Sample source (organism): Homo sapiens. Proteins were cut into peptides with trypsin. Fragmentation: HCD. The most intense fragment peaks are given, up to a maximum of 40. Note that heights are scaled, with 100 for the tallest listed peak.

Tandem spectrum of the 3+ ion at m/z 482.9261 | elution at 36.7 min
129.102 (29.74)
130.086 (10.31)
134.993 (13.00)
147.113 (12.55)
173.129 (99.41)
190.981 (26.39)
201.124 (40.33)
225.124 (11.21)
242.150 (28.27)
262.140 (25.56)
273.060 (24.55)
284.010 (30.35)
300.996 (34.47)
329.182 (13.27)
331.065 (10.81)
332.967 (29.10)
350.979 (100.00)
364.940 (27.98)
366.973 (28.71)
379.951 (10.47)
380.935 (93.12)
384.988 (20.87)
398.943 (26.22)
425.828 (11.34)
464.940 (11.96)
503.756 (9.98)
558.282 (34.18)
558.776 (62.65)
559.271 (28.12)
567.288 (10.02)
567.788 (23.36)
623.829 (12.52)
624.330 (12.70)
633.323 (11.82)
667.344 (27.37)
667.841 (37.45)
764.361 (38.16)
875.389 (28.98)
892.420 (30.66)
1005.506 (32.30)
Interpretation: LSIQLQMNKEDK
Probability correct: 99%
PTMs: none; Error: +1.1 ppm; Explained intensity: 51%; Bonds covered: 9 of 11; Source protein: Sentrin-specific protease 6 (SENP6, Q9GZR1); Species: Homo sapiens; Measured neutral mass: 1445.756 Da; Stretches of unproven order: N8-E10
Labelled peaks:
129.10 → y1-H2O
130.09 → y1-NH3
147.11 → y1
173.13 → a2
201.12 → b2
242.15 → internal IQ
262.14 → y2
329.18 → internal SIQ
558.28 → y9-H2O(2+)
558.78 → y9-NH3(2+)
567.29 → y9(2+)
623.83 → y10(2+)
624.33 → y10(2+) 13C
633.32 → y5
667.34 → y11(2+)
667.84 → y11(2+) 13C
764.36 → y6
875.39 → y7-NH3
892.42 → y7
1005.51 → y8